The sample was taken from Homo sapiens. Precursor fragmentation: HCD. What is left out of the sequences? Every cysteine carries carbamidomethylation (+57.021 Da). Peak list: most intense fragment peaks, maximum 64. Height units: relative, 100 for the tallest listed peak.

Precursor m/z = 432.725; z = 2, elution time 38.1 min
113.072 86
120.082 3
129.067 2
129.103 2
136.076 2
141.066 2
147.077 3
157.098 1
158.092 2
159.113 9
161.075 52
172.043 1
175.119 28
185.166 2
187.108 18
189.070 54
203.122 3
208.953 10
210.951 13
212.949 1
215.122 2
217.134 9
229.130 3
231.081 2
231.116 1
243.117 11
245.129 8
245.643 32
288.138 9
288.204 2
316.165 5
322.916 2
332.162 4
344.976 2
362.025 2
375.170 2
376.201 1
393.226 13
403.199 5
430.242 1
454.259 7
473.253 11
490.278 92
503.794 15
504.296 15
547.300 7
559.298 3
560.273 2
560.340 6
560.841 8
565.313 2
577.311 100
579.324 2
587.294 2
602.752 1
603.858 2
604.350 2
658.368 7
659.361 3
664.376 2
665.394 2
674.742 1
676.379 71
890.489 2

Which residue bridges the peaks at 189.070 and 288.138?
The step is 99.068; valine (V) has residue mass 99.068 and matches it.

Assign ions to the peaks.
- 175.119: y1
- 393.226: y3
- 490.278: y4
- 245.643: y4(2+)
- 577.311: y5
- 676.379: y6
- 189.070: b2
- 288.138: b3
- 375.170: b4
- 158.092: y1-NH3
- 229.130: y2-NH3
- 376.201: y3-NH3
- 473.253: y4-NH3
- 559.298: y5-H2O
- 658.368: y6-H2O
- 161.075: a2
- 159.113: VS-CO internal
- 187.108: VS internal
- 203.122: MV-CO internal
- 217.134: PF-CO internal
- 231.116: MV internal
- 245.129: PF internal
- 316.165: PFA internal
- 332.162: SPF internal
- 403.199: SPFA internal
- 120.082: Imm-F

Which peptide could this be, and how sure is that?
GMVSPFAR
ID confidence: secure

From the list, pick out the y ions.
y1, y3, y4, y5 and y6.